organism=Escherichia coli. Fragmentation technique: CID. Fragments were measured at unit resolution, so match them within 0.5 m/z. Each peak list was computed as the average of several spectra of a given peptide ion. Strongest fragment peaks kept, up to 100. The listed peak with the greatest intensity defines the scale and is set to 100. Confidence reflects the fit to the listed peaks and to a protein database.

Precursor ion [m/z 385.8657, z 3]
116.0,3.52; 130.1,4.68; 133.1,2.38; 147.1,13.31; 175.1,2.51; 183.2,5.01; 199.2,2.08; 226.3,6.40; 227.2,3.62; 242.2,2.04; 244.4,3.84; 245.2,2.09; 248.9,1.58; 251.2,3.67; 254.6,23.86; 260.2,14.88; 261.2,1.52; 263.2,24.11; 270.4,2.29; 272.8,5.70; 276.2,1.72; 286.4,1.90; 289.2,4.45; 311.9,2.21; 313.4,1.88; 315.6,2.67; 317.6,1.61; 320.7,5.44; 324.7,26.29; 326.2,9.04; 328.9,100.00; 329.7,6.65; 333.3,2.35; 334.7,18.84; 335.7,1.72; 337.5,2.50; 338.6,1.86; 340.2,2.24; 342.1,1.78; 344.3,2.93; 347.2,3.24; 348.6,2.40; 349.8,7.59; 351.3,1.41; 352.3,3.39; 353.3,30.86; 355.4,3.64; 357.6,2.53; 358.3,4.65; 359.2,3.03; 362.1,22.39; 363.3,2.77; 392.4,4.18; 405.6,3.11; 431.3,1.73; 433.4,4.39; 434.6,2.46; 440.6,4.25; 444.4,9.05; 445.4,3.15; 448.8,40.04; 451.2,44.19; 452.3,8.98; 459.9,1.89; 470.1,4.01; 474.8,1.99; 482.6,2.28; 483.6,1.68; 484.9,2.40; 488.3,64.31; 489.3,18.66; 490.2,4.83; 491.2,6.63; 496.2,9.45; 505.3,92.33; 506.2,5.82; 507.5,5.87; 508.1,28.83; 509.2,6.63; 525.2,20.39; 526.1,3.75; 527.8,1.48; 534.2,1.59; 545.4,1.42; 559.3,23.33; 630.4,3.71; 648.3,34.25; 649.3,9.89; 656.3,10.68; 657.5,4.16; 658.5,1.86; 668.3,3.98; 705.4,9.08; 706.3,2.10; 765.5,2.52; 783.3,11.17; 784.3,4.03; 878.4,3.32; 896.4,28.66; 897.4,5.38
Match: HLEAGC[+57.0215]DLLK, very strong, 99%
PTMs: carbamidomethylation on C6
Protein's organism: Escherichia coli
Order not fixed by the main ion series: H1-L2, E3-A4
Identified fragments:
130.1 y(1)-NH3
147.1 y(1)
242.2 y(2)-H2O
251.2 b(2)
254.6 b(5)++
260.2 y(2)
324.7 y(5)++
334.7 b(6)++
353.3 y(6)++
362.1 b(3)-H2O
363.3 b(3)-H2O M+1
444.4 y(8)-H2O++
448.8 b(8)++
451.2 b(4)
452.3 b(4) M+1
488.3 y(4)
489.3 y(4) M+1
496.2 b(9)-H2O++
505.3 b(9)++
508.1 b(5)
509.2 b(5) M+1
648.3 y(5)
649.3 y(5) M+1
668.3 b(6)
705.4 y(6)
706.3 y(6) M+1
783.3 b(7)
784.3 b(7) M+1
878.4 b(8)-H2O
896.4 b(8)
897.4 b(8) M+1